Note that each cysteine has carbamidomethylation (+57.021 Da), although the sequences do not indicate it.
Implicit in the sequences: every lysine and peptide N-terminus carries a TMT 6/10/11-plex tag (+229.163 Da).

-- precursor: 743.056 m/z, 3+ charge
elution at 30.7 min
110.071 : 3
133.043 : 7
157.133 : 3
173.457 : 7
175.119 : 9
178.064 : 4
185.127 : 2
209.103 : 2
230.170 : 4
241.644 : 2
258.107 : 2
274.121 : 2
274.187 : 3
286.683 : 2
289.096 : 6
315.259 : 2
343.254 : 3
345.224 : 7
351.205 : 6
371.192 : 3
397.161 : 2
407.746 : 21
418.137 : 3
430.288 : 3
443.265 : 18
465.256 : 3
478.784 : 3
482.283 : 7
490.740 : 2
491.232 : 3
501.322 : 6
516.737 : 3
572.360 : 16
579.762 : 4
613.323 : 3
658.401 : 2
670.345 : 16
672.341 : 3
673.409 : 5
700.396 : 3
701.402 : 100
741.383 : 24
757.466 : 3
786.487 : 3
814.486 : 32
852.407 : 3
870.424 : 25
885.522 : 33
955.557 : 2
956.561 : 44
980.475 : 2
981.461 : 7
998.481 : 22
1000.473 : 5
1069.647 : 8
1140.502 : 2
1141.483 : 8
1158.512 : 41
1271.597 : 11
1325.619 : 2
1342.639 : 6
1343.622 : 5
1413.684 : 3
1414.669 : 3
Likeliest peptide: ISAAEIAAICQEAGMHAVR
Probability correct: 99%
Modified residues: only the fixed ones
Chemical formula: C91[13C]4H160N27[15N]O29S2
Theoretical neutral mass: 2226.1452 Da
Order taken from the database: none
Peak assignments: y1+ at 175.12; y2+ at 274.19; y3+ at 345.22; y4+ at 482.28; y4++ at 241.64; y5+ at 613.32; y6+ at 670.35; y7+ at 741.38; y7++ at 371.19; y8+ at 870.42; y9+ at 998.48; y10+ at 1158.51; y10++ at 579.76; y11+ at 1271.60; y12+ at 1342.64; y13+ at 1413.68; b1+ at 343.25; b2+ at 430.29; b3+ at 501.32; b4+ at 572.36; b5+ at 701.40; b6+ at 814.49; b7+ at 885.52; b8+ at 956.56; b9+ at 1069.65; y4-NH3+ at 465.26; y8-H2O+ at 852.41; y9-H2O+ at 980.48; y9-NH3+ at 981.46; y9-H2O++ at 490.74; y9-NH3++ at 491.23; y10-H2O+ at 1140.50; y10-NH3+ at 1141.48; y12-NH3+ at 1325.62; a1+ at 315.26; a5+ at 673.41; a6+ at 786.49; internal IA-CO at 157.13; internal IA at 185.13; internal HA at 209.10; internal QE at 258.11; internal IC at 274.12; internal CQ at 289.10; internal CQE at 418.14; Imm-H at 110.07; Imm-C(cam) at 133.04; cleaved tag at 230.17

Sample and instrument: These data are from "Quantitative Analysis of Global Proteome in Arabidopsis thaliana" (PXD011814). This one is from Arabidopsis thaliana. Sample details: material: seedling. Proteins were digested with trypsin. Instrument and fragmentation method: Q Exactive, HCD.